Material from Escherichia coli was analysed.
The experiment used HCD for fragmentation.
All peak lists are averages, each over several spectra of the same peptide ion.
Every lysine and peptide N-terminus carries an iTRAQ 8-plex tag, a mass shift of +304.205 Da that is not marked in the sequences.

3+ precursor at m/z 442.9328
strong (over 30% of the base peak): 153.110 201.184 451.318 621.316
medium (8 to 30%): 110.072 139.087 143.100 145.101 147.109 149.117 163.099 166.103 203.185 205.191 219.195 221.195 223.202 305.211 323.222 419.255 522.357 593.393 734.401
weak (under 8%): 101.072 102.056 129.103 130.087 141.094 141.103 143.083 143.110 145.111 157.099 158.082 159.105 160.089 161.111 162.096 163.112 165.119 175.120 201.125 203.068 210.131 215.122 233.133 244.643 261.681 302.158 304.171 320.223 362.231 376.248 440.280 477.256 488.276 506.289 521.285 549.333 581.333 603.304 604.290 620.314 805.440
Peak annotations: 451.32 -> y1 +K | 522.36 -> y2 +A | 261.68 -> y2^2 | 593.39 -> y3 +A | 419.26 -> b1 +N | 506.29 -> b2 +S | 621.32 -> b3 +D | 734.40 -> b4 +I | 805.44 -> b5 +A | 488.28 -> b2-H2O | 603.30 -> b3-H2O | 604.29 -> b3-NH3 | 305.21 -> whole tag
Proposed sequence: NSDIAAK (confident, 99%)
Protein's organism: Escherichia coli